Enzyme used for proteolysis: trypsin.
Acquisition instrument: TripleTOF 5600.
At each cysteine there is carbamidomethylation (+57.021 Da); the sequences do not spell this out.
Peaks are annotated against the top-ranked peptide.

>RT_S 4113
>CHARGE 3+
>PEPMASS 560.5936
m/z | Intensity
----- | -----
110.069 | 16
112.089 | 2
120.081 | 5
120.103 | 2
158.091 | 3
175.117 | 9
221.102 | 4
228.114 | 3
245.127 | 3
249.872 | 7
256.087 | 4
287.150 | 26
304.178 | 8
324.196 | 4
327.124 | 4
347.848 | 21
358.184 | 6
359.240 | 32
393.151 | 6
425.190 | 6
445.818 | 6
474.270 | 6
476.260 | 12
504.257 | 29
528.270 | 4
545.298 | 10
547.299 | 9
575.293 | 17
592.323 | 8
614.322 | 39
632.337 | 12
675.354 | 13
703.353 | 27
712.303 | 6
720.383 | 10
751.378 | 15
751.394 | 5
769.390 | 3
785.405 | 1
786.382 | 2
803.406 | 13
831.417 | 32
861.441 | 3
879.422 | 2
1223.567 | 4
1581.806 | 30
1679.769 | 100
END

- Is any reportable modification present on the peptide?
  Reportable modification: yes; phosphorylation on S9.

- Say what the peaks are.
  175.117 → y1
359.240 → y3
474.270 → y4
545.298 → y5
712.303 → y6
425.190 → y7^2
304.178 → b2
504.257 → b4
575.293 → b5
703.353 → b6
831.417 → b7
158.091 → y1-NH3
528.270 → y5-NH3
614.322 → y6-H3PO4
751.378 → y7-H3PO4
287.150 → b2-NH3
358.184 → b3-NH3
1223.567 → b11-H3PO4
476.260 → a4
547.299 → a5
675.354 → a6
1679.769 → parent
110.069 → imm. H
120.081 → imm. F

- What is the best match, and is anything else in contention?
  FRAEAQQHS[Phospho]ADAIR
Confidence: very high, 99%